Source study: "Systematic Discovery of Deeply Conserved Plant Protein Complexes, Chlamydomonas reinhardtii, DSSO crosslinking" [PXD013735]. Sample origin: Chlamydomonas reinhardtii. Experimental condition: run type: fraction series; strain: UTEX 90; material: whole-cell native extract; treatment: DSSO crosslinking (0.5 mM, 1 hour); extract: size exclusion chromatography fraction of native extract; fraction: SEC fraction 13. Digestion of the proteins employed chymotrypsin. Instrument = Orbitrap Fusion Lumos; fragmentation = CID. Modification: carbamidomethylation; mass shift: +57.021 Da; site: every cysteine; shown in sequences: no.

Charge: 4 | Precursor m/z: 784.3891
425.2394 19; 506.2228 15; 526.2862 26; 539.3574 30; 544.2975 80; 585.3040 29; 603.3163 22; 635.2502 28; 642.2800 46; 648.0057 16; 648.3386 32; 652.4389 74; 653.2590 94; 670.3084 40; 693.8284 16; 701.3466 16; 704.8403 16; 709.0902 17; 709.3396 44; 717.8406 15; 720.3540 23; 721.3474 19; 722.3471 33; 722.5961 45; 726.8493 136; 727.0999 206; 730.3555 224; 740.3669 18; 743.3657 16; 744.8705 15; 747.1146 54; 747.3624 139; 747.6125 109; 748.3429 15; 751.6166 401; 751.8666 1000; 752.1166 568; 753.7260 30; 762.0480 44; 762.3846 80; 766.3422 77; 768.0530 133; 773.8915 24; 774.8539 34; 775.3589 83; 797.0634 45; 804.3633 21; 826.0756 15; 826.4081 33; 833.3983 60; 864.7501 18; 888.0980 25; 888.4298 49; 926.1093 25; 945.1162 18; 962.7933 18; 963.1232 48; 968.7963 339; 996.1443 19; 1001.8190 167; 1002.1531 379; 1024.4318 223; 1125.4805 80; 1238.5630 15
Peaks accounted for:
m/z 648.0057: b(19) 3+
m/z 648.3386: b(19) 3+ iso1
m/z 701.3466: b(20) 3+
m/z 730.3555: b(21) 3+
m/z 768.0530: b(22) 3+
m/z 797.0634: b(23) 3+
m/z 826.0756: b(24) 3+
m/z 826.4081: b(24) 3+ iso1
m/z 833.3983: y(9)
m/z 888.0980: b(26) 3+
m/z 888.4298: b(26) 3+ iso1
m/z 926.1093: b(27) 3+
m/z 945.1162: b(28) 3+
m/z 968.7963: b(29) 3+
m/z 1001.8190: b(30) 3+
m/z 1002.1531: b(30) 3+ iso1
First choice: GIKVRVDDATDKTQANTGACSISSDANGAVL
ID confidence: tentative